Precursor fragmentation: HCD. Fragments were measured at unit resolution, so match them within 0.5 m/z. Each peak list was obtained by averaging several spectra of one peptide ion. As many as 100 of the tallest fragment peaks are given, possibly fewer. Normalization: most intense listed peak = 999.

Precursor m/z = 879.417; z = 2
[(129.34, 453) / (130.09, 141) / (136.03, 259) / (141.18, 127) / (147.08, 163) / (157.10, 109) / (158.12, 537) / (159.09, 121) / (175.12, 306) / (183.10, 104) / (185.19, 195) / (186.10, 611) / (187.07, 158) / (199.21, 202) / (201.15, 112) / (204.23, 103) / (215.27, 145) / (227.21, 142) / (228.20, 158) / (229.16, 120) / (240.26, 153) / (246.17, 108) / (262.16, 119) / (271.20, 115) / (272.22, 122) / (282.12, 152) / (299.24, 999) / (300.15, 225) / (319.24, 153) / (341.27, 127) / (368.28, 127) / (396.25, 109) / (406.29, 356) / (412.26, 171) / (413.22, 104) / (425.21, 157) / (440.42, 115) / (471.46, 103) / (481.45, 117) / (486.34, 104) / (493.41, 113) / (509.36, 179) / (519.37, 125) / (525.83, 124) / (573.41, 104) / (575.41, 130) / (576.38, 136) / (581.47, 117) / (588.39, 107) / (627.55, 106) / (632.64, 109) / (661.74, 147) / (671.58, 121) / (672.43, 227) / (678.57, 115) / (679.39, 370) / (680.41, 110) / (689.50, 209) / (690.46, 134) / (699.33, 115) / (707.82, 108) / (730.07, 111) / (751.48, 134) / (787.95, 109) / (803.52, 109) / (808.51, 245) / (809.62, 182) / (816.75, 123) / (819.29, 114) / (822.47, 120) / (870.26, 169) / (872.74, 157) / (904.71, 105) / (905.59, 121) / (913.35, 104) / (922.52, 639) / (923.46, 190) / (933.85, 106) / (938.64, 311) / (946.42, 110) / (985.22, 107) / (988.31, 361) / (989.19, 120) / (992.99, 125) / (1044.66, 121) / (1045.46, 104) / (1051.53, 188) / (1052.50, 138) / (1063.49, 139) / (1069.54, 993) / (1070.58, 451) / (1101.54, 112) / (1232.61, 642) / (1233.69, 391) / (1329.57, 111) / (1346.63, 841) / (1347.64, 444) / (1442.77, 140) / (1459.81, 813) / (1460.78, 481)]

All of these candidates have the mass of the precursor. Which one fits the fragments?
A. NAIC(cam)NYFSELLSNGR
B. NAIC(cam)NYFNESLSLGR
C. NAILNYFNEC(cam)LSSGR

Candidate C, NAILNYFNEC(cam)LSSGR. Matched b and y ion counts: 8 for A, 8 for B and 18 for C.

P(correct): 0.99
Annotation: 175.12 (y1) | 319.24 (y3) | 406.29 (y4) | 519.37 (y5) | 679.39 (y6) | 808.51 (y7) | 922.52 (y8) | 1069.54 (y9) | 1232.61 (y10) | 1346.63 (y11) | 1459.81 (y12) | 822.47 (y14^2) | 186.10 (b2) | 299.24 (b3) | 412.26 (b4) | 689.50 (b6) | 1329.57 (y11-NH3) | 282.12 (b3-NH3) | 509.36 (b5-NH3) | 672.43 (b6-NH3) | 158.12 (a2) | 271.20 (a3) | 136.03 (imm Y) | 680.41 (y6 M+1) | 923.46 (y8 M+1) | 1070.58 (y9 M+1) | 1233.69 (y10 M+1) | 1347.64 (y11 M+1) | 1460.78 (y12 M+1)